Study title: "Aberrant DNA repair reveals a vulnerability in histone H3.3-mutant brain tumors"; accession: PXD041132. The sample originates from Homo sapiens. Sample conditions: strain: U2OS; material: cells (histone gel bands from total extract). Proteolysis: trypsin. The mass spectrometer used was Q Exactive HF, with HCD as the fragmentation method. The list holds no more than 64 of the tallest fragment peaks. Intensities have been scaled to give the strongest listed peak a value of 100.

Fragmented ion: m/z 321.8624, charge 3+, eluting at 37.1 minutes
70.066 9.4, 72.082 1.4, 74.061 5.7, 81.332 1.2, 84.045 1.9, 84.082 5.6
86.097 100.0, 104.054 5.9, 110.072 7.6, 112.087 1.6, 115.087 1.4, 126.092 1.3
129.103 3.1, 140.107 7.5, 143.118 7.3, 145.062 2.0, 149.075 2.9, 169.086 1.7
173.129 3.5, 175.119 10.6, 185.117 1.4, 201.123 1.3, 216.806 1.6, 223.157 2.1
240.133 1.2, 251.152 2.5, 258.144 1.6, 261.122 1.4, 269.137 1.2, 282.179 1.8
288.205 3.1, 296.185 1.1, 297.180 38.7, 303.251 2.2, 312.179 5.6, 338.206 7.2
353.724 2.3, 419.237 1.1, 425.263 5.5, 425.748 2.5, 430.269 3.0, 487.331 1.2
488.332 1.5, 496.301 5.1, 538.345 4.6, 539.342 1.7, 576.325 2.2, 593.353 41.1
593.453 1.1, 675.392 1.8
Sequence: LSGLPK[Propionyl]HR [90%]
Theoretical neutral mass: 962.5661 Da
Precursor mass error: -0.8 ppm
Explained intensity: 72%
Bonds covered: 7 of 7
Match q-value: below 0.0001
From protein: L-lactate dehydrogenase B chain (LDHB, P07195)
Location: 151-158
Organism: Homo sapiens
Observed mass: 962.565 Da
Peaks accounted for:
P immonium 70.066
L/I immonium 86.097
H immonium 110.072
R-NH3 immonium 112.087
SG internal 145.062
a2 173.129
y1 175.119
b2 201.123
b3-H2O 240.133
b3 258.144
PK[Propionyl] internal 282.179
y4++ 297.180
y2 312.179
y5++ 353.724
y7++ 425.748
y3 496.301
y4-NH3 576.325
y4 593.353